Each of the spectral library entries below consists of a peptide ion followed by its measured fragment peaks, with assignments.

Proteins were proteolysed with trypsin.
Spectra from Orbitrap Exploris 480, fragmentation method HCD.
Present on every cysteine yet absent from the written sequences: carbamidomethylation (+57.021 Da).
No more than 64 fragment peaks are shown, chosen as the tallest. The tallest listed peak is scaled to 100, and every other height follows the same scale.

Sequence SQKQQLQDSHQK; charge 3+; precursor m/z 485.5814
peak_mz=110.0710 | y=10 | id=Imm-H
peak_mz=119.0489 | y=6
peak_mz=129.0655 | y=4
peak_mz=129.1019 | y=15 | id=y1-H2O+
peak_mz=130.0860 | y=7 | id=y1-NH3+
peak_mz=136.0754 | y=100
peak_mz=147.0437 | y=12
peak_mz=147.1125 | y=7 | id=y1+
peak_mz=181.0604 | y=5
peak_mz=181.0969 | y=13
peak_mz=216.0976 | y=6 | id=b2+
peak_mz=239.1499 | y=2
peak_mz=240.1341 | y=4
peak_mz=257.1608 | y=5 | id=y2-H2O+
peak_mz=258.1440 | y=5 | id=y2-NH3+
peak_mz=275.1722 | y=4 | id=y2+
peak_mz=292.1283 | y=3
peak_mz=300.6577 | y=3 | id=b5++
peak_mz=334.6891 | y=3
peak_mz=343.2036 | y=2
peak_mz=412.2289 | y=3 | id=y3+
peak_mz=419.8351 | y=3
peak_mz=425.8397 | y=2
peak_mz=445.1823 | y=3
peak_mz=454.1876 | y=4
peak_mz=468.1838 | y=5
peak_mz=469.6735 | y=2
peak_mz=472.2502 | y=6 | id=b4+
peak_mz=474.1890 | y=4
peak_mz=474.5190 | y=4
peak_mz=480.1903 | y=5
peak_mz=495.6885 | y=2
peak_mz=499.2625 | y=5 | id=y4+
peak_mz=500.6802 | y=3
peak_mz=509.6844 | y=7
peak_mz=510.1763 | y=7
peak_mz=518.6887 | y=11
peak_mz=547.2697 | y=3 | id=y9-H2O++
peak_mz=564.7198 | y=3
peak_mz=565.2089 | y=5
peak_mz=573.7236 | y=16
peak_mz=574.2141 | y=16
peak_mz=577.2177 | y=4
peak_mz=579.2137 | y=2
peak_mz=582.7359 | y=23
peak_mz=599.7300 | y=3
peak_mz=600.3102 | y=4 | id=b5+
peak_mz=611.8106 | y=2 | id=y10-NH3++
peak_mz=614.2896 | y=10 | id=y5+
peak_mz=620.3243 | y=9 | id=y10++
peak_mz=620.7366 | y=4
peak_mz=628.7595 | y=5
peak_mz=629.2496 | y=13
peak_mz=637.7625 | y=21
peak_mz=638.2552 | y=38
peak_mz=641.2488 | y=5
peak_mz=646.7695 | y=22
peak_mz=652.2521 | y=3
peak_mz=655.2437 | y=4
peak_mz=664.2515 | y=8
peak_mz=724.3369 | y=3 | id=y6-H2O+
peak_mz=725.3199 | y=8 | id=y6-NH3+
peak_mz=742.3448 | y=9 | id=y6+
peak_mz=855.4260 | y=3 | id=y7+
Certainty: 99%

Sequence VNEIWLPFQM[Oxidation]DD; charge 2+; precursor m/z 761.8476
peak_mz=120.0808 | y=8 | id=Imm-F
peak_mz=159.0914 | y=15 | id=Imm-W
peak_mz=195.0765 | y=4
peak_mz=197.0923 | y=6 | id=b2-NH3+
peak_mz=197.1282 | y=4
peak_mz=214.1183 | y=33 | id=b2+
peak_mz=217.1337 | y=14 | id=int. PF-CO
peak_mz=226.1187 | y=7
peak_mz=228.1347 | y=5
peak_mz=244.0927 | y=26 | id=int. NE
peak_mz=245.1282 | y=16 | id=int. PF
peak_mz=249.0712 | y=20 | id=y2+
peak_mz=259.0753 | y=12
peak_mz=262.1551 | y=6
peak_mz=263.0697 | y=8 | id=int. M[Oxidation]D
peak_mz=272.1763 | y=7 | id=int. IW-CO
peak_mz=276.1009 | y=7 | id=int. QM[Oxidation]
peak_mz=276.1333 | y=7 | id=int. FQ
peak_mz=300.1708 | y=21 | id=int. IW
peak_mz=326.1345 | y=10 | id=b3-NH3+
peak_mz=332.1101 | y=8 | id=y3-CH4SO+
peak_mz=339.1646 | y=5 | id=int. NEI-H2O
peak_mz=343.1606 | y=76 | id=b3+
peak_mz=357.1760 | y=31 | id=int. NEI
peak_mz=373.1867 | y=44 | id=int. PFQ
peak_mz=374.1016 | y=10
peak_mz=396.1061 | y=21 | id=y3+
peak_mz=399.2390 | y=4
peak_mz=411.2239 | y=13
peak_mz=413.2552 | y=8 | id=int. IWL
peak_mz=423.1689 | y=4 | id=int. FQM[Oxidation]
peak_mz=428.2486 | y=7 | id=a4+
peak_mz=429.2138 | y=5 | id=int. EIW
peak_mz=439.2205 | y=5 | id=b4-NH3+
peak_mz=456.2477 | y=22 | id=b4+
peak_mz=506.1562 | y=17 | id=y4-H2O+
peak_mz=507.1389 | y=7 | id=y4-NH3+
peak_mz=520.2216 | y=14 | id=int. PFQM[Oxidation]
peak_mz=524.1658 | y=15 | id=y4+
peak_mz=529.2402 | y=5
peak_mz=543.2548 | y=15 | id=int. NEIW
peak_mz=571.2527 | y=7
peak_mz=597.3019 | y=8
peak_mz=613.3035 | y=13
peak_mz=614.3299 | y=5 | id=a5+
peak_mz=625.2994 | y=7 | id=b5-NH3+
peak_mz=635.2479 | y=20 | id=int. PFQM[Oxidation]D
peak_mz=642.3234 | y=22 | id=b5+
peak_mz=656.3400 | y=9
peak_mz=671.2344 | y=5 | id=y5+
peak_mz=687.2652 | y=5
peak_mz=704.2887 | y=37 | id=y6-CH4SO+
peak_mz=710.3909 | y=5
peak_mz=727.4098 | y=5 | id=a6+
peak_mz=740.8682 | y=5
peak_mz=750.2758 | y=8 | id=y6-H2O+
peak_mz=751.2656 | y=9 | id=y6-NH3+
peak_mz=755.4112 | y=11 | id=b6+
peak_mz=768.2861 | y=100 | id=y6+
peak_mz=817.3715 | y=11 | id=y7-CH4SO+
peak_mz=881.3715 | y=21 | id=y7+
peak_mz=901.4172 | y=5
peak_mz=1000.4891 | y=6
peak_mz=1225.5955 | y=12
Certainty: 99%

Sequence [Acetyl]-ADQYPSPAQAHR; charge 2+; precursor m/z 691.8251
peak_mz=110.0712 | y=2 | id=Imm-H
peak_mz=114.0547 | y=6 | id=b1+
peak_mz=120.0806 | y=7
peak_mz=126.0548 | y=2
peak_mz=129.0656 | y=4
peak_mz=129.1020 | y=11
peak_mz=133.0606 | y=7
peak_mz=136.0756 | y=3 | id=Imm-Y
peak_mz=146.0918 | y=3
peak_mz=147.1124 | y=3
peak_mz=157.0968 | y=2 | id=int. PS-CO
peak_mz=175.1187 | y=11 | id=y1+
peak_mz=185.0916 | y=3 | id=int. PS
peak_mz=198.0870 | y=2
peak_mz=198.1233 | y=2
peak_mz=211.1188 | y=2
peak_mz=226.0817 | y=3
peak_mz=226.1181 | y=3
peak_mz=229.0817 | y=18 | id=b2+
peak_mz=239.1134 | y=3
peak_mz=240.0976 | y=6
peak_mz=240.1339 | y=2
peak_mz=241.0816 | y=2
peak_mz=244.0926 | y=36 | id=int. DQ
peak_mz=246.1082 | y=17
peak_mz=257.1240 | y=3
peak_mz=258.1077 | y=3
peak_mz=274.1868 | y=4
peak_mz=288.2028 | y=16
peak_mz=312.1770 | y=2 | id=y2+
peak_mz=340.1850 | y=8 | id=y6++
peak_mz=351.1292 | y=2
peak_mz=357.1400 | y=18 | id=b3+
peak_mz=362.1334 | y=3
peak_mz=368.1563 | y=4
peak_mz=383.2137 | y=2 | id=y3+
peak_mz=383.7005 | y=2 | id=y7++
peak_mz=403.2285 | y=3
peak_mz=432.2276 | y=7 | id=y8++
peak_mz=497.1993 | y=2
peak_mz=511.2719 | y=2 | id=y4+
peak_mz=513.7592 | y=3 | id=y9++
peak_mz=520.2029 | y=6 | id=b4+
peak_mz=572.3204 | y=2
peak_mz=613.3660 | y=14
peak_mz=642.7548 | y=4
peak_mz=653.6767 | y=2
peak_mz=662.3357 | y=2 | id=y6-NH3+
peak_mz=674.8246 | y=2
peak_mz=679.3622 | y=12 | id=y6+
peak_mz=683.3410 | y=14
peak_mz=741.4222 | y=4
peak_mz=766.3940 | y=9 | id=y7+
peak_mz=845.4361 | y=3 | id=y8-H2O+
peak_mz=846.4192 | y=4 | id=y8-NH3+
peak_mz=863.4468 | y=100 | id=y8+
peak_mz=870.4675 | y=6
peak_mz=999.5105 | y=6
peak_mz=1026.5090 | y=10 | id=y9+
peak_mz=1059.3870 | y=5
peak_mz=1094.3562 | y=4
peak_mz=1127.5710 | y=9
peak_mz=1187.4514 | y=2
peak_mz=1284.5011 | y=4
Certainty: 99%